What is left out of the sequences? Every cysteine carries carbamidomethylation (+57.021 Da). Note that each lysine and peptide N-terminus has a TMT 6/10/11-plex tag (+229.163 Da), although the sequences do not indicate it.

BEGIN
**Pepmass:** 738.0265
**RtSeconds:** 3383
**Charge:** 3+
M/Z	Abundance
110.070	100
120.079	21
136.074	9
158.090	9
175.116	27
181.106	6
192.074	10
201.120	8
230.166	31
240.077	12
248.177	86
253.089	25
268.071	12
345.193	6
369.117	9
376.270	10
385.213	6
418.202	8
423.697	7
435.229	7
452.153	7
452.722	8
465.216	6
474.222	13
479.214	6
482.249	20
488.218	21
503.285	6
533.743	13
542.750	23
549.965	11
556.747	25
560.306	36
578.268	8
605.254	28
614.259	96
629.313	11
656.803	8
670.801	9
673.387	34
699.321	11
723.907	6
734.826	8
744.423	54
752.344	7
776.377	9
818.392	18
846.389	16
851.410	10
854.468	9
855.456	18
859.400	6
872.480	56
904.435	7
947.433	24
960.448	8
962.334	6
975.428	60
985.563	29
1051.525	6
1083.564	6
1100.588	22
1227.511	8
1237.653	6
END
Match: DHFFQQETVVTSEPYR
Probability: 0.99
Elemental formula: C97[13C]4H147N24[15N]O31
Monoisotopic mass: 2211.0799 Da
Explained intensity: 24%
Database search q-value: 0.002
Organism: Mus musculus
Neutral mass: 2211.058 Da
Residues whose order the peaks leave open: Q6-E7, T8-V9, T11-E13, P14-Y15
Peak assignments: 110.070 = imm. H | 230.166 = whole tag | 175.116 = y1 | 120.079 = imm. F | 482.249 = b2 | 629.313 = b3 | 851.410 = y7 | 776.377 = b4 | 136.074 = imm. Y | 158.090 = y1-NH3 | 452.722 = b5++ | 418.202 = y3-NH3 | 752.344 = y6 | 904.435 = b5 | 435.229 = y3 | 1051.525 = y9 | 345.193 = b1

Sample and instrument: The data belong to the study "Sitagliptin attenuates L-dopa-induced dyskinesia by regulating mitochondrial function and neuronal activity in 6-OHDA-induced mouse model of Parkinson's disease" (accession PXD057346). Sample: Mus musculus. Sample details: run type: fraction series; material: striatum; mixed conditions: vehicle + L-dopa and sitagliptin + L-dopa; fraction: fraction 01. The digestion used trypsin. Mass spectrometer: Orbitrap Exploris 240. Fragmentation method: HCD.